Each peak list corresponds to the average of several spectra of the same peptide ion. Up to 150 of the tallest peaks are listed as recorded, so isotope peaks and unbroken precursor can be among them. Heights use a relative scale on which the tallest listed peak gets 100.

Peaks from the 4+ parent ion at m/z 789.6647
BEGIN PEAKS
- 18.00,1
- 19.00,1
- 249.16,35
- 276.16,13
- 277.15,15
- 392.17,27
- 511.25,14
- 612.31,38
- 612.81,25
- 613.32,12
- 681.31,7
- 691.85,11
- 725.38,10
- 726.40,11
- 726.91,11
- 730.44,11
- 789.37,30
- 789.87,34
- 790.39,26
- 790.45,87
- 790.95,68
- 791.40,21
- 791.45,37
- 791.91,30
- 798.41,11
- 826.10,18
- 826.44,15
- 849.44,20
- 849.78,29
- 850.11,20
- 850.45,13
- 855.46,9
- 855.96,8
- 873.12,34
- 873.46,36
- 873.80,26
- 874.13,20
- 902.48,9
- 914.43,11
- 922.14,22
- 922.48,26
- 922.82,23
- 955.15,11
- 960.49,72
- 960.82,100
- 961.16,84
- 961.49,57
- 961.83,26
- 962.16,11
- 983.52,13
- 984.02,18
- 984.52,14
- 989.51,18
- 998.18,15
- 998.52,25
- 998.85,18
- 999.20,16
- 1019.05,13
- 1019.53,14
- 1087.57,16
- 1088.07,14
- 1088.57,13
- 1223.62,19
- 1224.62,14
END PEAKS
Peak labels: 276.16 y2+ +TR, 730.44 y6+, 902.48 y8+ +GD, 989.51 y9+ +S, 1223.62 y11+ +PH, 612.31 y11++, 798.41 y15++, 983.52 y19++, 1019.05 y20++ +A, 1087.57 y21++ +H, 725.38 y21+++, 849.44 y25+++, 873.12 y26+++ +A, 922.14 y27+++ +F, 960.49 y28+++ +D, 998.18 y29+++ +L, 277.15 b2+ +YL, 392.17 b3+ +D, 681.31 b6+ +FAA, 249.16 a2+, 612.81 y11++ M+1, 613.32 y11++ M+2, 849.78 y25+++ M+1, 850.11 y25+++ M+2, 850.45 y25+++ M+3, 873.46 y26+++ M+1, 873.80 y26+++ M+2, 874.13 y26+++ M+3, 922.48 y27+++ M+1, 922.82 y27+++ M+2, 960.82 y28+++ M+1, 961.16 y28+++ M+2, 961.49 y28+++ M+3, 984.02 y19++ M+1, 984.52 y19++ M+2, 998.52 y29+++ M+1, 998.85 y29+++ M+2, 999.20 y29+++ M+3, 1019.53 y20++ M+1, 1088.07 y21++ M+1, 1088.57 y21++ M+2, 1224.62 y11+ M+1
Leading candidate: YLDFAASTIHASAVLTLSAPHSGDLLLDTR (confidence 0.99)
Molecular formula: C141H223N37O45; Order not fixed by the main ion series: S7-I9, S12-L15, T16-A19, P20-H21, G23-D24, L25-D28, T29-R30

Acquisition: Sample species: Zea mays. The spectra were recorded with CID fragmentation.